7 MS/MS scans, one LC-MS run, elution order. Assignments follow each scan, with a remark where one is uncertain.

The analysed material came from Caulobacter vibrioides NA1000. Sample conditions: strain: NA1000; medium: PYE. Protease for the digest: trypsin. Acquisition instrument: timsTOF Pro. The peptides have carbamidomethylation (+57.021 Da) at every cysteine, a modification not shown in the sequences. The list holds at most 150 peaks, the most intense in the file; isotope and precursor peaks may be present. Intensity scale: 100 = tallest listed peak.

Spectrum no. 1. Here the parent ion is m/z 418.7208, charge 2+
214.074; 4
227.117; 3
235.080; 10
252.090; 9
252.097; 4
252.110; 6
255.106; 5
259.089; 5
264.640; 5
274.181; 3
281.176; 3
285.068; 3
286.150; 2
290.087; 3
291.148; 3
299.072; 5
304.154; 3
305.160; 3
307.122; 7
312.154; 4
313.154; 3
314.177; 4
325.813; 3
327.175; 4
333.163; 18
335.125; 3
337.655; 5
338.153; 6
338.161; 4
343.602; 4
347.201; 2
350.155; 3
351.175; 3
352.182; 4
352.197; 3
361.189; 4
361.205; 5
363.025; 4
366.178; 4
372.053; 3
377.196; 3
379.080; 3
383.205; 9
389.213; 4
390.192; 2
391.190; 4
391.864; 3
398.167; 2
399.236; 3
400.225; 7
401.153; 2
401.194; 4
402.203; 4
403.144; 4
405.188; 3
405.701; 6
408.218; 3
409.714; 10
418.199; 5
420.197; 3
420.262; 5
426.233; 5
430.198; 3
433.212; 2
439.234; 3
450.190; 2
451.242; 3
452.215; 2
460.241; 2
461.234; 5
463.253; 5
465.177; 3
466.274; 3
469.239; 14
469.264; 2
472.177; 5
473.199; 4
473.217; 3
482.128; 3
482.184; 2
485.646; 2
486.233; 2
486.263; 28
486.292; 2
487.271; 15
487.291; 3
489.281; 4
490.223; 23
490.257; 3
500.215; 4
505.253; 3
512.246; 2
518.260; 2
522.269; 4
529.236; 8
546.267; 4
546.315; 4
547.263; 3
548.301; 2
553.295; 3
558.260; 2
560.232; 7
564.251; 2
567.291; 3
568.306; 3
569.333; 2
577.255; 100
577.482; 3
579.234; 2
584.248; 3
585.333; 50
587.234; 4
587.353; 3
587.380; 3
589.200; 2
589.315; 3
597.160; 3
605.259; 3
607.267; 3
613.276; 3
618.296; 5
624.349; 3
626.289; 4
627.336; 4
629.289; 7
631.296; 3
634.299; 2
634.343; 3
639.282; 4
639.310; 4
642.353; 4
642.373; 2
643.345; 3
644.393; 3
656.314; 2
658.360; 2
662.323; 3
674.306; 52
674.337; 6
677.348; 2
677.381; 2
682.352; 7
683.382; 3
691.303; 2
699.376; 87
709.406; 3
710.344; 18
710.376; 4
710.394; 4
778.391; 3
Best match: HNVPVDR
Chance of being right: 95%
Mass error: -3.6 ppm | Explained intensity: 29% | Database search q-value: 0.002 | Protein's organism: Caulobacter vibrioides | Neutral mass: 835.427 Da | Stretches of unproven order: V5-D6
Interpreted peaks:
y3 +VDR: 389.21
y4 +P: 486.26
y5 +V: 585.33
y6 +N: 699.38
b2 +HN: 252.11
b3 +V: 351.18
b6 +PVD: 662.32
y4-NH3: 469.24
y5-NH3: 568.31
y6-NH3: 682.35
b2-NH3: 235.08
b3-H2O: 333.16
parent-H2O++: 409.71
int(PVD): 312.15
y4 iso1: 487.27

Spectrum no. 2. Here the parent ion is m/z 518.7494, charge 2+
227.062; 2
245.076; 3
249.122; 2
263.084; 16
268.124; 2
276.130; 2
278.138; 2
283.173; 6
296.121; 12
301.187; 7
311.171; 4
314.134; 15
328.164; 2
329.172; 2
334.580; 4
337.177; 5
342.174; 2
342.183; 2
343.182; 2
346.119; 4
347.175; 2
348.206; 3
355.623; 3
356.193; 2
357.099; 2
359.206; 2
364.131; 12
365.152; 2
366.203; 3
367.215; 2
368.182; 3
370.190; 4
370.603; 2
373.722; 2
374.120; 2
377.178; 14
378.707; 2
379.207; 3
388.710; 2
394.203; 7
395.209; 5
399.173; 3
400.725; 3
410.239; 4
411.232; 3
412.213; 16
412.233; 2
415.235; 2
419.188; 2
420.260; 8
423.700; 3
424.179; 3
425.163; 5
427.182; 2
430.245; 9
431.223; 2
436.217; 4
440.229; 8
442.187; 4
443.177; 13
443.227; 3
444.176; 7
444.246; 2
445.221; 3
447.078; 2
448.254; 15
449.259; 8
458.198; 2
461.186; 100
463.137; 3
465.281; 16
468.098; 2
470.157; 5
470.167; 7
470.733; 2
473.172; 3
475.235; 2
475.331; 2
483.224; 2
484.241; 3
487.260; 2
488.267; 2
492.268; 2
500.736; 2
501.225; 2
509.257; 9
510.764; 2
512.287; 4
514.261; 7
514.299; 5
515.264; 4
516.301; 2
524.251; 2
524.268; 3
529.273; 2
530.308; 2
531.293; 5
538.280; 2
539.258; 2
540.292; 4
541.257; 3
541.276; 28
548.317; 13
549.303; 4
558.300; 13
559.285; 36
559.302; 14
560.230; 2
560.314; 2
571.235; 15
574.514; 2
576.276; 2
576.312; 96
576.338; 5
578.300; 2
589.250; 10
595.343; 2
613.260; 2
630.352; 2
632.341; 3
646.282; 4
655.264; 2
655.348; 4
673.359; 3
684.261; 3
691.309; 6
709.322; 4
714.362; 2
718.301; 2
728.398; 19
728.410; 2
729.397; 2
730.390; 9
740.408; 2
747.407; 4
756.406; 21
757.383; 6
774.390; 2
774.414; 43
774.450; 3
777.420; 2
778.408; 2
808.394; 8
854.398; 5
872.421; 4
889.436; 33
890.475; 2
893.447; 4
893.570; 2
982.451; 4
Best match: KATFQPTDE
Chance of being right: 99%
Mass error: -2.9 ppm | Explained intensity: 57% | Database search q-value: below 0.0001 | Protein's organism: Caulobacter vibrioides | Neutral mass: 1035.484 Da | Stretches of unproven order: K1-T3
Interpreted peaks:
y2 +DE: 263.08
y3 +T: 364.13
y4 +P: 461.19
y5 +Q: 589.25
b3 +KAT: 301.19
b4 +F: 448.25
b5 +Q: 576.31
b6 +P: 673.36
b7 +T: 774.41
b8 +D: 889.44
b8++: 445.22
y2-H2O: 245.08
y3-H2O: 346.12
y4-H2O: 443.18
y5-H2O: 571.24
y6-H2O: 718.30
b3-H2O: 283.17
b4-H2O: 430.25
b4-NH3: 431.22
b5-H2O: 558.30
b5-NH3: 559.29
b6-H2O: 655.35
b7-H2O: 756.41
b7-NH3: 757.38
b7-H2O++: 378.71
b8-NH3: 872.42
b8-H2O++: 436.22
a4: 420.26
a5: 548.32
int(TF): 249.12
int(PTD-H2O): 296.12
int(PTD): 314.13
int(TFQ): 377.18
y4-H2O iso1: 444.18
b4 iso1: 449.26

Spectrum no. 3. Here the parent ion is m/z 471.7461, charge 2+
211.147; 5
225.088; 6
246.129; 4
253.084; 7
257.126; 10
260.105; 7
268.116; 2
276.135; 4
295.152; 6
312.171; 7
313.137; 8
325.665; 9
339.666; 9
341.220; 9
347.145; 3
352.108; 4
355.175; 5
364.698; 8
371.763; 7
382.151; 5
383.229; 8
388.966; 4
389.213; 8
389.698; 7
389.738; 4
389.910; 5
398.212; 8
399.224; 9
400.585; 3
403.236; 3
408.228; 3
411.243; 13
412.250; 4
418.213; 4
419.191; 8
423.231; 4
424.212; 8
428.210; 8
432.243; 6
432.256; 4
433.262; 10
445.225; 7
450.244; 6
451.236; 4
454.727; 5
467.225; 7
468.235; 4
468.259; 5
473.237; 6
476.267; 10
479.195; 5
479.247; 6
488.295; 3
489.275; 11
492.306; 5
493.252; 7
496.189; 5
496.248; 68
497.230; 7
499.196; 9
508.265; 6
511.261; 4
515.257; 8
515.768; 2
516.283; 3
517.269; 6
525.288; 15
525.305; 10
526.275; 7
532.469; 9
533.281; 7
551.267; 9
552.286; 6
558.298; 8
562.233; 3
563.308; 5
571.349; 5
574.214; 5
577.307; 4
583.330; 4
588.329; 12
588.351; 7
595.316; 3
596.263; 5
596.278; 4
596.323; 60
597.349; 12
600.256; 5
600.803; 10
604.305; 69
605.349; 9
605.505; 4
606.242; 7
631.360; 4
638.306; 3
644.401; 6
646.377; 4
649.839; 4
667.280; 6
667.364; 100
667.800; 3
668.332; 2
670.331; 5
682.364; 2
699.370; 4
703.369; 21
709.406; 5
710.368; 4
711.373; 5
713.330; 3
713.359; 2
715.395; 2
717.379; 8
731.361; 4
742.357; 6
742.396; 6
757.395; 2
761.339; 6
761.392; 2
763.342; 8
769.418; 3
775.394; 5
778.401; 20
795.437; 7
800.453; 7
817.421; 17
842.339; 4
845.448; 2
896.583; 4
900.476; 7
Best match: FQAANVHR
Chance of being right: 99%
Mass error: -5.8 ppm | Explained intensity: 25% | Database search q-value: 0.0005 | Protein's organism: Caulobacter vibrioides | Neutral mass: 941.478 Da | Stretches of unproven order: V6-R8
Interpreted peaks:
y3 +VHR: 411.24
y4 +N: 525.29
y5 +A: 596.32
y6 +A: 667.36
y7 +Q: 795.44
y7++: 398.21
b2 +FQ: 276.14
b4 +AA: 418.21
y2-NH3: 295.15
y4-NH3: 508.27
y7-NH3: 778.40
y7-NH3++: 389.70
int(AAN): 257.13
y3 iso1: 412.25

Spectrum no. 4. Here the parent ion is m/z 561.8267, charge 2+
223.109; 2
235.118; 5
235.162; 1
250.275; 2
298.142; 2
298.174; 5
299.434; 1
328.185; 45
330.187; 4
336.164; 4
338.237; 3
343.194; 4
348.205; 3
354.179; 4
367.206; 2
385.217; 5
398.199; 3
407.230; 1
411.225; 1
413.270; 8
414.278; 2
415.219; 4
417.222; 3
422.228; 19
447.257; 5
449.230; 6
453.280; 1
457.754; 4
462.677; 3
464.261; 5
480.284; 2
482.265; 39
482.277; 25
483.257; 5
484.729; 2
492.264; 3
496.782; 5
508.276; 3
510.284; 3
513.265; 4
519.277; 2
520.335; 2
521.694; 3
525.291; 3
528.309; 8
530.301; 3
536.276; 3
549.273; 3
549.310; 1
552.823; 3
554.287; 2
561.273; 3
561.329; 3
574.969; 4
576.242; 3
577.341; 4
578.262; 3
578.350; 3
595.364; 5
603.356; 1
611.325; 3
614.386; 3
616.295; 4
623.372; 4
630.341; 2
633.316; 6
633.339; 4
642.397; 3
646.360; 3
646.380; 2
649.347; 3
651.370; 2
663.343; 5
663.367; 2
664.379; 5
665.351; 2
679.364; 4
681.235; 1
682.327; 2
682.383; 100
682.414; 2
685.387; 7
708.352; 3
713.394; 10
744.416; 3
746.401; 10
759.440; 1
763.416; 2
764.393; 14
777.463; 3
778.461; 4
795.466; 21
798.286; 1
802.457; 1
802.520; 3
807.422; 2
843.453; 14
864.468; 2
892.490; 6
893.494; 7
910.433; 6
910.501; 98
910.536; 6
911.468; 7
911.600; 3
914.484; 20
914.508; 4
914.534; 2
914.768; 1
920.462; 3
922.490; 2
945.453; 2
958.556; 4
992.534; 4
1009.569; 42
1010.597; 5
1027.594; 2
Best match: IVDISLPHTK
Chance of being right: 99%
Mass error: -5.0 ppm | Explained intensity: 53% | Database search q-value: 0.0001 | Protein's organism: Caulobacter vibrioides | Neutral mass: 1121.639 Da | Stretches of unproven order: H8-K10
Interpreted peaks:
y3 +HTK: 385.22
y4 +P: 482.28
y5 +L: 595.36
y6 +S: 682.38
y7 +I: 795.47
y8 +D: 910.50
y9 +V: 1009.57
b3 +IVD: 328.19
b5 +IS: 528.31
y3-H2O: 367.21
y4-H2O: 464.26
y5-H2O: 577.34
y6-H2O: 664.38
y6-NH3: 665.35
y7-H2O: 777.46
y7-NH3: 778.46
y8-H2O: 892.49
y9-NH3: 992.53
y9-NH3++: 496.78
b5-H2O: 510.28
b6-H2O: 623.37
parent-H2O++: 552.82
int(PH): 235.12
int(SLP): 298.17
int(LPH): 348.21
int(VDIS): 415.22
y5-H2O iso1: 578.35
y8-H2O iso1: 893.49

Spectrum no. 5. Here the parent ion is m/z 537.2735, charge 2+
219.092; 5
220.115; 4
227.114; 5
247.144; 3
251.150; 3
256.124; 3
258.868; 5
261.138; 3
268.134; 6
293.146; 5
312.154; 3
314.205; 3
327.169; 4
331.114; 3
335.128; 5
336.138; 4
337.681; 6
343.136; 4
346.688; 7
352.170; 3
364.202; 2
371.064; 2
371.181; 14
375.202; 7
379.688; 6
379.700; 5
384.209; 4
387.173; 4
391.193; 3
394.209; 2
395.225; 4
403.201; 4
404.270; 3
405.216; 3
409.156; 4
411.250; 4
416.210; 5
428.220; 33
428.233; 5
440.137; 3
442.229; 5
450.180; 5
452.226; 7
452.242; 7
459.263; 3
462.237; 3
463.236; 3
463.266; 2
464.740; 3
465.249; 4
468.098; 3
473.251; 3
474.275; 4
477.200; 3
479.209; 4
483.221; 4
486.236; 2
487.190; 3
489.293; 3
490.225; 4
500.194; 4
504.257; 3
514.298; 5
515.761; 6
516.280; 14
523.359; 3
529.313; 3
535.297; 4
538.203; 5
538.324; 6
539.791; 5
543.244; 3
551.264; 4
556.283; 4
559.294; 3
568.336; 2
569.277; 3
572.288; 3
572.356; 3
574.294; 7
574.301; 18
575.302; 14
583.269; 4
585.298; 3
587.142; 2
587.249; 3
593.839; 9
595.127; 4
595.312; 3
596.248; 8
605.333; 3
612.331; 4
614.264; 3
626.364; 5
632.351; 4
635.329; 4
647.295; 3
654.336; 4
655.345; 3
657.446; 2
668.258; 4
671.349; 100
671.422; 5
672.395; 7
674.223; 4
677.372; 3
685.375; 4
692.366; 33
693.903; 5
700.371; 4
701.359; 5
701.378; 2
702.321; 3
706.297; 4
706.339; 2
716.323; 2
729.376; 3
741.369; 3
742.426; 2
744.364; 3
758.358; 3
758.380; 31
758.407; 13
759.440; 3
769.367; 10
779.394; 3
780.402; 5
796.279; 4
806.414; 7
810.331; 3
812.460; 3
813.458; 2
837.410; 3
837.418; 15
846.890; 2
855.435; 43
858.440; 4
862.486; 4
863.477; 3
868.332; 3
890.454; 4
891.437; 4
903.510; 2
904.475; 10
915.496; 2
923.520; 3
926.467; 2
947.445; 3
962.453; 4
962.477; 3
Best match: FAPSPTGFLH
Chance of being right: 60%
Close rivals: none of these 40%
Neutral mass: 1072.532 Da
Interpreted peaks:
y4: 473.25
y5 +T: 574.30
y6 +P: 671.35
y7 +S: 758.38
y7++: 379.70
y8 +P: 855.44
y8++: 428.22
y9 +A: 926.47
b4: 403.20
y2-H2O: 251.15
y5-H2O: 556.28
y6-H2O++: 327.17
y8-H2O: 837.42
a4: 375.20
int(PTGFL): 516.28
y5 iso1: 575.30

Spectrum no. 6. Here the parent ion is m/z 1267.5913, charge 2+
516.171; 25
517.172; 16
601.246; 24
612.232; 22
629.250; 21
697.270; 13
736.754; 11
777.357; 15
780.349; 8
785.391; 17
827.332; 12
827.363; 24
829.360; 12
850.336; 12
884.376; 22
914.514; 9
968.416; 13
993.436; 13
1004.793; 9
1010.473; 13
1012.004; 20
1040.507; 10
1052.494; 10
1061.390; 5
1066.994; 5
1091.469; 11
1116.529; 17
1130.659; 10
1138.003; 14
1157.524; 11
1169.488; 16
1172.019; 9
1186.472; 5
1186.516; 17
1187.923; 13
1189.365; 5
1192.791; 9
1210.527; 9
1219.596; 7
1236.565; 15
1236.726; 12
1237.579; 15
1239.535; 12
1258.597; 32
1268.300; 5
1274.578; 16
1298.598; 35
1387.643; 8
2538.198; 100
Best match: none found
Neutral mass: 2533.168 Da

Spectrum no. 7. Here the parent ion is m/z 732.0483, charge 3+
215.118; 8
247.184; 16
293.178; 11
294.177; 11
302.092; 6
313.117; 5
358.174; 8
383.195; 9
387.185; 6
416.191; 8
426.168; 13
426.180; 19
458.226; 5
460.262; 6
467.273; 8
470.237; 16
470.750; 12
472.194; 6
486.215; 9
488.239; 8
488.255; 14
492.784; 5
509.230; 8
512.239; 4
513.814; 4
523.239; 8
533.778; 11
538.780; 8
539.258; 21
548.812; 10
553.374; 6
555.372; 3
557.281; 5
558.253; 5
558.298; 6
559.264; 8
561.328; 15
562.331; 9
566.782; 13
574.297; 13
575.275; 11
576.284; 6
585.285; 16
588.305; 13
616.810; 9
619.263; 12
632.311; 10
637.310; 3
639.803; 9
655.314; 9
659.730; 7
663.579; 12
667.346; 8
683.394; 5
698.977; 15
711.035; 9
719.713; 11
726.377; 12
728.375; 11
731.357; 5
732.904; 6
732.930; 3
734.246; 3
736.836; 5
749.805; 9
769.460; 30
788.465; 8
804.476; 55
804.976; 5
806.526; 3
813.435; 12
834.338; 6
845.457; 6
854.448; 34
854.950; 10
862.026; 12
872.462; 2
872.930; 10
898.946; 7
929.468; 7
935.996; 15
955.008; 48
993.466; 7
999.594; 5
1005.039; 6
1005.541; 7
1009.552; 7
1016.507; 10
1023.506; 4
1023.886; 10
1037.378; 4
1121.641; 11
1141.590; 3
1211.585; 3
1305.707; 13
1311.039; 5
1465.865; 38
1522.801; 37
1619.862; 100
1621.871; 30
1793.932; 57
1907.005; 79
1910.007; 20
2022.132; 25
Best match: unknown
Neutral mass: 2193.123 Da